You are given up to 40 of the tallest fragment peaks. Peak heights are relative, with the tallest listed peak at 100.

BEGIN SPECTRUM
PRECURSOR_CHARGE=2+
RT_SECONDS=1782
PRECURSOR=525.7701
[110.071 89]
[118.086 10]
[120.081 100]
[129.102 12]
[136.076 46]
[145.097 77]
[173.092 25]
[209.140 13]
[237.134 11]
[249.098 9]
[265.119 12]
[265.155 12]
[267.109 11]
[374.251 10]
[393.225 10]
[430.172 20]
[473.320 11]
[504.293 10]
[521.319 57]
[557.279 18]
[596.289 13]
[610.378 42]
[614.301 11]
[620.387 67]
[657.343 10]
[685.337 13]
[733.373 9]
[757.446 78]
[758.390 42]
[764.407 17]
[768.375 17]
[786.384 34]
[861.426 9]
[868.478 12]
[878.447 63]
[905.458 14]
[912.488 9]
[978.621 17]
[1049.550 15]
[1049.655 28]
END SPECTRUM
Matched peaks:
118.086 y1
120.081 imm. F
145.097 a2
173.092 b2
265.155 y2
557.279 b5
657.343 a6
685.337 b6
758.390 a7
764.407 y6
768.375 b7-H2O
786.384 b7
861.426 y7-NH3
878.447 y7
Matches:
1. TANNRQTFV - 0.99
Calculated mass: 1049.5254 Da
Precursor error: +0.2 ppm
Share of listed intensity explained: 41%
Organism: Homo sapiens
Precursor neutral mass: 1049.526 Da

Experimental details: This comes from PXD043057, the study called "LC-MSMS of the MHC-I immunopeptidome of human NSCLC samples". Taxonomy: Homo sapiens. Experimental condition: material: lung tumor tissue; clinical group: non-small cell lung carcinoma; extract: MHC class I immunoprecipitation (W6/32), eluted peptides. Undigested sample; no protease applied. MS/MS acquired on orbitrap.